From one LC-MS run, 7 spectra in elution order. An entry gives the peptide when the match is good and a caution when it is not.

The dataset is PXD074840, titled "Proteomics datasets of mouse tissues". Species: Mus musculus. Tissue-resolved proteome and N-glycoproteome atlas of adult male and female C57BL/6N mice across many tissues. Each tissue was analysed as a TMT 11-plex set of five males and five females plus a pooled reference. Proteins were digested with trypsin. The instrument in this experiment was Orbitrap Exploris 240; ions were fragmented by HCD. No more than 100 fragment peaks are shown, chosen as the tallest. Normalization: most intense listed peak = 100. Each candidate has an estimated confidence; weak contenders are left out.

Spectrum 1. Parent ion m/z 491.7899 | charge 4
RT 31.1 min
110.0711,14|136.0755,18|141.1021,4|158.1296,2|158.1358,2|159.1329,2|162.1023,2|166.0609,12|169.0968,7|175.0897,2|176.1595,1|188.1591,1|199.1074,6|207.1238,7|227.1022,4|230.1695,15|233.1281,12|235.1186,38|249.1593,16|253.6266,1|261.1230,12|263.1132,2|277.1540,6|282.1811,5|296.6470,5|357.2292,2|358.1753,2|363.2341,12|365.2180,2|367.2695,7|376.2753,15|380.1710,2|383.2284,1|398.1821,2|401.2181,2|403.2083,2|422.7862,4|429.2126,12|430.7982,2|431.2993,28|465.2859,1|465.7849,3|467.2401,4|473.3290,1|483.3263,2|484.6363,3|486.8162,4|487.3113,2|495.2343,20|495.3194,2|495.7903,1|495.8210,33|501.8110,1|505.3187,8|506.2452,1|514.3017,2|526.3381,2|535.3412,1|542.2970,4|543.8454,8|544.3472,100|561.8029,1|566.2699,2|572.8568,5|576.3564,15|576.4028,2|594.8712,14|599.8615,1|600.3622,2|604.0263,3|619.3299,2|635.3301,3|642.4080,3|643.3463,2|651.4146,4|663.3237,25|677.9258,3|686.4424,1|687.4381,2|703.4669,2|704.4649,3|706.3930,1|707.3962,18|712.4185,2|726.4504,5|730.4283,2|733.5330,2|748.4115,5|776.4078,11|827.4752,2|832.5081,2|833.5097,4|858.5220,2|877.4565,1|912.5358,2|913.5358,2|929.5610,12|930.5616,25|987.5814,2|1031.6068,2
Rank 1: PHPYPALTPEQK[+229.1629]K[+229.1629], 0.98
Elemental formula: C86[13C]8H148N20[15N]2O23
Source protein: Fructose-bisphosphate aldolase A (Aldoa, P05064)
Residues whose order the peaks leave open: P1-H2, P3-Y4
Marked peaks:
* 376.2753 = y1
* 733.5330 = y2
* 367.2695 = y2++
* 431.2993 = y3++
* 495.8210 = y4++
* 544.3472 = y5++
* 363.2341 = y5+++
* 594.8712 = y6++
* 651.4146 = y7++
* 235.1186 = b2
* 495.2343 = b4
* 296.6470 = b5++
* 663.3237 = b6
* 776.4078 = b7
* 877.4565 = b8
* 422.7862 = y3-NH3++
* 486.8162 = y4-H2O++
* 487.3113 = y4-NH3++
* 535.3412 = y5-H2O++
* 642.4080 = y7-H2O++
* 677.9258 = y8-H2O++
* 726.4504 = y9-H2O++
* 207.1238 = a2
* 467.2401 = a4
* 635.3301 = a6
* 748.4115 = a7
* 141.1021 = int(PA-CO)
* 169.0968 = int(PA)
* 199.1074 = int(TP)
* 227.1022 = int(PE)
* 233.1281 = int(PY-CO)
* 261.1230 = int(PY)
* 282.1811 = int(PAL)
* 358.1753 = int(PYP)
* 383.2284 = int(PALT)
* 398.1821 = int(HPY)
* 429.2126 = int(PYPA)
* 542.2970 = int(PYPAL)
* 643.3463 = int(PYPALT)
* 712.4185 = int(PEQK[+229.1629])
* 110.0711 = immonium H
* 136.0755 = immonium Y
* 230.1695 = intact tag

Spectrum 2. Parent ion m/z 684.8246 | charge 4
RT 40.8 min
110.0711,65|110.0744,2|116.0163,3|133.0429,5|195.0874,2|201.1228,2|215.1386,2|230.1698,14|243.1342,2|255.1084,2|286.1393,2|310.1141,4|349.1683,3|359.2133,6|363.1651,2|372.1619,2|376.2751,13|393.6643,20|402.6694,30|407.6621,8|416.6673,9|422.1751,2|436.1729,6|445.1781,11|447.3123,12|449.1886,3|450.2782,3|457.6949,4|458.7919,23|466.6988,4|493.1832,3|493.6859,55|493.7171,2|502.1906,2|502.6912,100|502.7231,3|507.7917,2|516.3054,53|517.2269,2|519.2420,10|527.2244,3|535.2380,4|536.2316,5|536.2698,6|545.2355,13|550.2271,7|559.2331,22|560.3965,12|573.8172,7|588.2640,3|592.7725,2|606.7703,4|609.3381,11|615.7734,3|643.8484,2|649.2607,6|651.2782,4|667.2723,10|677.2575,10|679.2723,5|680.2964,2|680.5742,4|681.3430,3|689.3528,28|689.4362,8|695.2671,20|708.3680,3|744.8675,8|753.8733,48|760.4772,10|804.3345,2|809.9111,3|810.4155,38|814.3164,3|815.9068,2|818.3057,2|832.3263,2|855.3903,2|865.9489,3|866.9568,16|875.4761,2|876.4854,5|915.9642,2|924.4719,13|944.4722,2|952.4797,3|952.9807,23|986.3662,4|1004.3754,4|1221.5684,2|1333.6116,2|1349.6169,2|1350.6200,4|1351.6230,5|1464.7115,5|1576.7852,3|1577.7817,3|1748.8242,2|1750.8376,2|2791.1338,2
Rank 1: [+229.1629]-EC[+57.0215]C[+57.0215]H[+15.9949]GDLLEC[+57.0215]ADDRAELAK[+229.1629], 0.75
Marked peaks:
* 376.2751 = y1
* 447.3123 = y2
* 560.3965 = y3
* 689.4362 = y4
* 760.4772 = y5
* 458.7919 = y6++
* 516.3054 = y7++
* 573.8172 = y8++
* 609.3381 = y9++
* 689.3528 = y10++
* 753.8733 = y11++
* 810.4155 = y12++
* 866.9568 = y13++
* 924.4719 = y14++
* 952.9807 = y15++
* 359.2133 = b1
* 519.2420 = b2
* 679.2723 = b3
* 832.3263 = b4
* 416.6673 = b4++
* 445.1781 = b5++
* 1004.3754 = b6
* 502.6912 = b6++
* 559.2331 = b7++
* 615.7734 = b8++
* 680.2964 = b9++
* 450.2782 = y6-NH3++
* 507.7917 = y7-NH3++
* 744.8675 = y11-H2O++
* 915.9642 = y14-NH3++
* 944.4722 = y15-NH3++
* 814.3164 = b4-H2O
* 407.6621 = b4-H2O++
* 436.1729 = b5-H2O++
* 986.3662 = b6-H2O
* 493.6859 = b6-H2O++
* 550.2271 = b7-H2O++
* 606.7703 = b8-H2O++
* 651.2782 = a3
* 804.3345 = a4
* 680.5742 = prec-NH3++++
* 215.1386 = int(LE-CO)
* 243.1342 = int(LE)
* 286.1393 = int(GDL)
* 110.0711 = immonium H
* 133.0429 = immonium C(cam)
* 230.1698 = intact tag

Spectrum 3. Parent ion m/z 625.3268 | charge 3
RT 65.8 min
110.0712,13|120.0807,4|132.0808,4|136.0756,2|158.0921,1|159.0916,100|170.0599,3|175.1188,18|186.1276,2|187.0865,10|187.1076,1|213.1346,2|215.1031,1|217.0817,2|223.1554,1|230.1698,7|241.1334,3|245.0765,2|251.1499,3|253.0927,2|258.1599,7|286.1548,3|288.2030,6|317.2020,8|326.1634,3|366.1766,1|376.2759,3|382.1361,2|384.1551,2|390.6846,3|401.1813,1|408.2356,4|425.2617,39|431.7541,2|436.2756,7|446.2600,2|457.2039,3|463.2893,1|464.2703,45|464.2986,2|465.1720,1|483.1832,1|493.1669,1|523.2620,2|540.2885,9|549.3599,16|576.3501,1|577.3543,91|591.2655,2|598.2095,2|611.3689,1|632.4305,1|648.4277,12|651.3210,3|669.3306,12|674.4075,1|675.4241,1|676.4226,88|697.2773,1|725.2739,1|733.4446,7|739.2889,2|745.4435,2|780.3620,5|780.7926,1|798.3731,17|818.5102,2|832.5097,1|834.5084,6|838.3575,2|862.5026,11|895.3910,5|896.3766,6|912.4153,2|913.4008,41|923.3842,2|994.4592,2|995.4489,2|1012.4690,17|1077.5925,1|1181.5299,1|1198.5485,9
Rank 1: [+229.1629]-SFLVWVN[+0.9840]EEDHLR, 0.99
Elemental formula: C83[13C]4H129N20[15N]O25
Source protein: Creatine kinase M-type (Ckm, P07310)
Residues whose order the peaks leave open: none
Marked peaks:
* 175.1188 = y1
* 288.2030 = y2
* 425.2617 = y3
* 213.1346 = y3++
* 540.2885 = y4
* 669.3306 = y5
* 798.3731 = y6
* 913.4008 = y7
* 457.2039 = y7++
* 1012.4690 = y8
* 1198.5485 = y9
* 317.2020 = b1
* 464.2703 = b2
* 577.3543 = b3
* 676.4226 = b4
* 862.5026 = b5
* 158.0921 = y1-NH3
* 408.2356 = y3-NH3
* 523.2620 = y4-NH3
* 651.3210 = y5-H2O
* 326.1634 = y5-H2O++
* 780.3620 = y6-H2O
* 390.6846 = y6-H2O++
* 895.3910 = y7-H2O
* 896.3766 = y7-NH3
* 994.4592 = y8-H2O
* 995.4489 = y8-NH3
* 1181.5299 = y9-NH3
* 591.2655 = y9-NH3++
* 446.2600 = b2-H2O
* 436.2756 = a2
* 549.3599 = a3
* 648.4277 = a4
* 834.5084 = a5
* 187.1076 = int(VN[+0.9840]-CO)
* 215.1031 = int(VN[+0.9840])
* 217.0817 = int(N[+0.9840]E-CO)
* 223.1554 = int(HL-CO)
* 245.0765 = int(N[+0.9840]E)
* 251.1499 = int(HL)
* 253.0927 = int(DH)
* 258.1599 = int(VW-CO)
* 286.1548 = int(VW)
* 366.1766 = int(DHL)
* 382.1361 = int(EDH)
* 401.1813 = int(WVN[+0.9840])
* 110.0712 = immonium H
* 120.0807 = immonium F
* 159.0916 = immonium W
* 230.1698 = intact tag

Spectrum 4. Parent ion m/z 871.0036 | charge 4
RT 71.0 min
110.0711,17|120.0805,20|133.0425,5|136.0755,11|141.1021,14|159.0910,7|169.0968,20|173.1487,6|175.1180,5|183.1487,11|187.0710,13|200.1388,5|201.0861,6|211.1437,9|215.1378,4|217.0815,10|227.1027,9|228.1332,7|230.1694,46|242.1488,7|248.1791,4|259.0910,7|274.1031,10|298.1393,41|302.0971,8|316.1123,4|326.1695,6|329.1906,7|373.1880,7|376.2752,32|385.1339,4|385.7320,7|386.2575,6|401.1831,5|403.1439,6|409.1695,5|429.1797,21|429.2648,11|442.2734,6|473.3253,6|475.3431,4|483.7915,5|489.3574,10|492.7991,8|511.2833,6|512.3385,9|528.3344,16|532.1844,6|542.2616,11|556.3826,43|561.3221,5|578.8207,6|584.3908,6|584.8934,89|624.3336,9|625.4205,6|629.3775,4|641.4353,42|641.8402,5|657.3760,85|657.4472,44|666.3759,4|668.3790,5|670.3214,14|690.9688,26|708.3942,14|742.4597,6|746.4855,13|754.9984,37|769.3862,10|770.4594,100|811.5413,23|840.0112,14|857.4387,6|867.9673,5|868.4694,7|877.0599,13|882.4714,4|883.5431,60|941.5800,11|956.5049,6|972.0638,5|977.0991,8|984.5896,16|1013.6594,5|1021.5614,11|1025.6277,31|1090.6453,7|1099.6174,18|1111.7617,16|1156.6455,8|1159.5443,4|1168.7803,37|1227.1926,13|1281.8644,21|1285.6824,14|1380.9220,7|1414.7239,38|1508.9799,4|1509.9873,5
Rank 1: [+229.1629]-AQVEIITDGEEP[+15.9949]AEMIQVLGPK[+229.1629]PALK[+229.1629] selected as M+1, 0.90
Elemental formula: C147[13C]12H266N33[15N]3O47S
Source protein: Macrophage-capping protein (Capg, P24452)
Residues whose order the peaks leave open: A1-Q2, P21-K22, P23-A24
Marked peaks:
* 376.2752 = y1
* 489.3574 = y2
* 657.4472 = y4
* 1111.7617 = y6
* 556.3826 = y6++
* 1168.7803 = y7
* 584.8934 = y7++
* 1281.8644 = y8
* 641.4353 = y8++
* 1380.9220 = y9
* 690.9688 = y9++
* 1508.9799 = y10
* 754.9984 = y10++
* 811.5413 = y11++
* 877.0599 = y12++
* 941.5800 = y13++
* 977.0991 = y14++
* 429.2648 = b2
* 528.3344 = b3
* 657.3760 = b4
* 770.4594 = b5
* 883.5431 = b6
* 984.5896 = b7
* 1099.6174 = b8
* 1156.6455 = b9
* 1285.6824 = b10
* 1414.7239 = b11
* 746.4855 = y10-NH3++
* 629.3775 = a4
* 742.4597 = a5
* 141.1021 = int(PA-CO)
* 169.0968 = int(PA)
* 187.0710 = int(GE)
* 200.1388 = int(QV-CO)
* 201.0861 = int(AE)
* 215.1378 = int(IT)
* 217.0815 = int(TD)
* 228.1332 = int(QV)
* 242.1488 = int(IQ)
* 259.0910 = int(EE)
* 274.1031 = int(TDG)
* 302.0971 = int(DGE)
* 316.1123 = int(GEE)
* 373.1880 = int(MIQ)
* 403.1439 = int(TDGE)
* 512.3385 = int(GPK[+229.1629])
* 625.4205 = int(LGPK[+229.1629])
* 230.1694 = intact tag
* 1509.9873 = y10 isotope

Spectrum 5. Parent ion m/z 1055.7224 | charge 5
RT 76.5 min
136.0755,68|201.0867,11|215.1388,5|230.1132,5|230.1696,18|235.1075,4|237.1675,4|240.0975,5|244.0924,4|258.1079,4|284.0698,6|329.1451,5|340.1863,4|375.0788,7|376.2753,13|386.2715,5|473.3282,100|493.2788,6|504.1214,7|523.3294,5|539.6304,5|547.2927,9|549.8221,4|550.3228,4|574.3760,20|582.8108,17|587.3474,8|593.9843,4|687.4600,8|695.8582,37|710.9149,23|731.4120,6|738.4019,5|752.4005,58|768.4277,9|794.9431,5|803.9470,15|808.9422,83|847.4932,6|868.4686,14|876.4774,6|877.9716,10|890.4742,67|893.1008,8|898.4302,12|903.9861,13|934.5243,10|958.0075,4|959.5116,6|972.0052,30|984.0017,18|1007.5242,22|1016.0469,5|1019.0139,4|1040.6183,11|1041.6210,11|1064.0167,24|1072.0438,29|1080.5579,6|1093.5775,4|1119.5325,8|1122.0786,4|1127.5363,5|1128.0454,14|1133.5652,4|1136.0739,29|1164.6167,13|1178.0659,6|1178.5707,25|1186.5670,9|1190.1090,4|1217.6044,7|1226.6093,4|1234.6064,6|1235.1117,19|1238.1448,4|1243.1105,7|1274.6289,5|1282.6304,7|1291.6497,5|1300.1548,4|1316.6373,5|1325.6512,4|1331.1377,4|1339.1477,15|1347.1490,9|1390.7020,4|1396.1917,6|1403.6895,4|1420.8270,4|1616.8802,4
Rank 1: no peptide assigned

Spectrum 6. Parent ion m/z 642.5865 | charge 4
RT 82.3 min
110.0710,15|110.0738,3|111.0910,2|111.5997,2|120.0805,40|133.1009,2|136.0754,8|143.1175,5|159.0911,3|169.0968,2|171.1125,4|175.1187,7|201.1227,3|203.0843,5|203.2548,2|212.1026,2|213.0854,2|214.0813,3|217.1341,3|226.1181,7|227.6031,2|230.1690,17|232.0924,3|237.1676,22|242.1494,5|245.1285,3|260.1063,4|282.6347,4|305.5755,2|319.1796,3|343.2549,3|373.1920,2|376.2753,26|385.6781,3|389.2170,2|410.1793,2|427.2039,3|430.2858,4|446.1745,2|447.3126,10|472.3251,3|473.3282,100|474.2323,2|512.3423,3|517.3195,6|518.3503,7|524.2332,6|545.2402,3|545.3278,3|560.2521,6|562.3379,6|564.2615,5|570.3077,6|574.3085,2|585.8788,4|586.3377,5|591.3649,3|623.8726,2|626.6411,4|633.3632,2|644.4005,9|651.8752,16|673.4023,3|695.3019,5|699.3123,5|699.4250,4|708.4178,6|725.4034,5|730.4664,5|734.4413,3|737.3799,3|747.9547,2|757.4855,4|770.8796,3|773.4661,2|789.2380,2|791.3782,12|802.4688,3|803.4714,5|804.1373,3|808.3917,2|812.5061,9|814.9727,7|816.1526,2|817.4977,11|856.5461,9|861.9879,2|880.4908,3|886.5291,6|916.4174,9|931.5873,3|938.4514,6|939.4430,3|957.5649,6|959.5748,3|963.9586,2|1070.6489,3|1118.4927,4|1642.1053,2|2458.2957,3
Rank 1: VAMQDATAQMAMLQFISSGLPK[+229.1629], 0.90
Elemental formula: C109[13C]4H188N27[15N]O33S3
Source protein: Aconitate hydratase, mitochondrial (Aco2, Q99KI0)
Residues whose order the peaks leave open: V1-A2, M3-D5, A6-Q9, M10-A11, M12-I16, S18-L20
Marked peaks:
* 376.2753 = y1
* 473.3282 = y2
* 237.1676 = y2++
* 730.4664 = y5
* 817.4977 = y6
* 171.1125 = b2
* 545.2402 = b5
* 916.4174 = b9
* 1118.4927 = b11
* 699.3123 = b7-H2O
* 143.1175 = a2
* 214.0813 = int(SSG-H2O)
* 232.0924 = int(SSG)
* 373.1920 = int(MLQ)
* 389.2170 = int(LQF)
* 120.0805 = immonium F
* 230.1690 = intact tag

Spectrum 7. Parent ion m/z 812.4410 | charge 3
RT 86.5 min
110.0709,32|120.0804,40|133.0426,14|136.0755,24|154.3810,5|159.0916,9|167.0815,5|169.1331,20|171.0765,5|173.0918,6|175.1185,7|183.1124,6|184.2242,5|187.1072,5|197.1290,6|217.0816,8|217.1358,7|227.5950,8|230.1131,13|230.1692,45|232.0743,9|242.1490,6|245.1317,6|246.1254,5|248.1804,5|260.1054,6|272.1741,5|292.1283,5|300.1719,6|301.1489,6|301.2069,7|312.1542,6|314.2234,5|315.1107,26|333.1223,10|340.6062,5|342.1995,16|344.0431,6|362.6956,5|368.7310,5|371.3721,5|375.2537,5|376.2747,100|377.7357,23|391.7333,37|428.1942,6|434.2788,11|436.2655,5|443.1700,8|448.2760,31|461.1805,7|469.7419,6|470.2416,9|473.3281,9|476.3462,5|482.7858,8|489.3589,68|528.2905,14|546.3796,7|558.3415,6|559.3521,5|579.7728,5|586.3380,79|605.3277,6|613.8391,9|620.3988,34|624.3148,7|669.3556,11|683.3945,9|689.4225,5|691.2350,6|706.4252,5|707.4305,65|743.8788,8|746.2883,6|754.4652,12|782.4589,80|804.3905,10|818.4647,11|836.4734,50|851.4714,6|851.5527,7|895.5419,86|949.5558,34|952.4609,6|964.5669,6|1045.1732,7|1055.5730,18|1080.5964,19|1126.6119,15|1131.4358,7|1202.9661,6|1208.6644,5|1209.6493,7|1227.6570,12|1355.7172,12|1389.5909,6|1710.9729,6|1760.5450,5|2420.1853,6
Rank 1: [+229.1629]-AGK[+100.0160]PVIC[+57.0215]ATQMLESMIK[+229.1629], 0.90
Elemental formula: C100[13C]8H185N23[15N]2O31S3
Source protein: Pyruvate kinase PKM (Pkm, P52480)
Residues whose order the peaks leave open: G2-K3
Marked peaks:
* 376.2747 = y1
* 489.3589 = y2
* 620.3988 = y3
* 707.4305 = y4
* 836.4734 = y5
* 949.5558 = y6
* 1080.5964 = y7
* 1208.6644 = y8
* 301.2069 = b1
* 586.3380 = b3
* 683.3945 = b4
* 342.1995 = b4++
* 782.4589 = b5
* 391.7333 = b5++
* 895.5419 = b6
* 448.2760 = b6++
* 1055.5730 = b7
* 528.2905 = b7++
* 1126.6119 = b8
* 1227.6570 = b9
* 1355.7172 = b10
* 743.8788 = b11++
* 689.4225 = y4-H2O
* 818.4647 = y5-H2O
* 1209.6493 = b9-H2O
* 605.3277 = b9-H2O++
* 669.3556 = b10-H2O++
* 558.3415 = a3
* 754.4652 = a5
* 169.1331 = int(PV-CO)
* 173.0918 = int(AT)
* 197.1290 = int(PV)
* 217.0816 = int(ES)
* 217.1358 = int(ML-CO)
* 230.1131 = int(TQ)
* 232.0743 = int(C[+57.0215]A)
* 245.1317 = int(ML)
* 260.1054 = int(QM)
* 301.1489 = int(ATQ)
* 315.1107 = int(C[+57.0215]AT-H2O)
* 333.1223 = int(C[+57.0215]AT)
* 461.1805 = int(C[+57.0215]ATQ)
* 470.2416 = int(PVIC[+57.0215])
* 133.0426 = immonium C(cam)
* 230.1692 = intact tag